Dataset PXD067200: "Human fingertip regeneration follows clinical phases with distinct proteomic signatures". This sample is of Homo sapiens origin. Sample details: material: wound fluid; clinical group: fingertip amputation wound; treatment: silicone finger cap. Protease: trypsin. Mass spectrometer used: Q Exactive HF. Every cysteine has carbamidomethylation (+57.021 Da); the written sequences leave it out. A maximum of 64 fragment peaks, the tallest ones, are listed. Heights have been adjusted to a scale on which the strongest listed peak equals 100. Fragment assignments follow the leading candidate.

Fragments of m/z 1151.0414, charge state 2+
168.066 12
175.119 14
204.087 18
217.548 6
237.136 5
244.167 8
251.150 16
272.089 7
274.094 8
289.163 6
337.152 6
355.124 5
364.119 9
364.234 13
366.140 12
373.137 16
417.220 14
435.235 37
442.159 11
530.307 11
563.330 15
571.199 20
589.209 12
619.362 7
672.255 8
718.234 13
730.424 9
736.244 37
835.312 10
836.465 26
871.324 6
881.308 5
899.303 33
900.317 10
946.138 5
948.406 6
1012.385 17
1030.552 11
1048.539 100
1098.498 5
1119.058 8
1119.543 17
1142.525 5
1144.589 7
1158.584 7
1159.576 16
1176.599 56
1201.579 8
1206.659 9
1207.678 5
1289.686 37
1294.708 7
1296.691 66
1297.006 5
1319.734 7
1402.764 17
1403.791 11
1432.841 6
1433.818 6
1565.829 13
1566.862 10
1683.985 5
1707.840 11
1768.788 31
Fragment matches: 175.119 [y1+], 435.235 [y3+], 563.330 [y4+], 836.465 [y7+], 1048.539 [y9+], 1176.599 [y10+], 1289.686 [y11+], 1402.764 [y12+], 1565.829 [y13+], 272.089 [b3+], 373.137 [b4+], 589.209 [b6+], 736.244 [b7+], 899.303 [b8+], 1012.385 [b9+], 1158.584 [y10-H2O+], 1159.576 [y10-NH3+], 355.124 [b4-H2O+], 442.159 [b5-H2O+], 571.199 [b6-H2O+], 718.234 [b7-H2O+], 835.312 [b8-CH4SO+], 1142.525 [precursor-NH3++], 364.119 [internal SEM[Oxidation]]
Top hit: [Formyl]-GGETSEM[Oxidation]YLIQPDSSVKPYR
Reliability: 0.85
Other candidates: other, 0.15
Monoisotopic mass: 2300.0631 Da
Precursor mass error: +2.2 ppm
Backbone bonds with an ion: 12 of 19
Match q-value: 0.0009